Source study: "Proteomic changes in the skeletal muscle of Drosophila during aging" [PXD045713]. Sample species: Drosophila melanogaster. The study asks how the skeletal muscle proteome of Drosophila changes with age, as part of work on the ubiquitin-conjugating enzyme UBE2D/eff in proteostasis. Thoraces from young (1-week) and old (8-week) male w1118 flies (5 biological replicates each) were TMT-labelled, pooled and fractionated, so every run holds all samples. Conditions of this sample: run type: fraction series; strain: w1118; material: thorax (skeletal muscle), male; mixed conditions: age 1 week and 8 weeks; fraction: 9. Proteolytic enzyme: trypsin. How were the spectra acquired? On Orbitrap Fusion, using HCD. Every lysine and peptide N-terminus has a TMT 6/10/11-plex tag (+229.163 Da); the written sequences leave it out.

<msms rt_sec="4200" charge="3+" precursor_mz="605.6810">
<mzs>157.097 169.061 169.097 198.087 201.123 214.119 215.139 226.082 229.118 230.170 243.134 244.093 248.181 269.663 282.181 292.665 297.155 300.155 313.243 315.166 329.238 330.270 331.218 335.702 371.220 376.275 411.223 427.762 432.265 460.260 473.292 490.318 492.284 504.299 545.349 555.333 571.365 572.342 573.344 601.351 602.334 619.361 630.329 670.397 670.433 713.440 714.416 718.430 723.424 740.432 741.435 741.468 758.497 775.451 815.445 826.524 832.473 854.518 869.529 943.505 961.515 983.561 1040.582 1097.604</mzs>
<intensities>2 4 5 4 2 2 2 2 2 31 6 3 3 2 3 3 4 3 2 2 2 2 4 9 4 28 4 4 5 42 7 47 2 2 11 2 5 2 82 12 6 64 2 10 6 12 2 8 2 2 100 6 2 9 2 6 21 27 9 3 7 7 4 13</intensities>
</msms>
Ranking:
#1 TEIPALEGGVENK (99%)
Modifications: only the fixed ones
Chemical formula: C74[13C]8H137N17[15N]2O26
Precursor error: +1.1 ppm
Intensity explained: 88%
Bond coverage: 12 of 12
Order not shown by the fragments: none
Fragment ions:
157.10 → int. GV
169.10 → int. PA
201.12 → int. VE-CO
214.12 → int. GGV
215.14 → int. EI-CO
226.08 → int. EN-H2O
229.12 → int. VE
230.17 → cleaved tag
243.13 → int. EI
244.09 → int. EN
282.18 → int. IPA
300.16 → int. LEG
331.22 → b(1)
376.28 → y(1)
411.22 → int. EIPA
432.27 → a(2)
460.26 → b(2)
473.29 → y(2)-NH3
490.32 → y(2)
545.35 → a(3)
555.33 → b(3)-H2O
573.34 → b(3)
601.35 → y(3)-H2O
602.33 → y(3)-NH3
619.36 → y(3)
670.40 → b(4)
713.44 → a(5)
718.43 → y(4)
723.42 → b(5)-H2O
741.44 → b(5)
775.45 → y(5)
815.45 → y(6)-NH3
826.52 → a(6)
832.47 → y(6)
854.52 → b(6)
943.51 → y(7)-H2O
961.52 → y(7)
983.56 → b(7)
1040.58 → b(8)
1097.60 → b(9)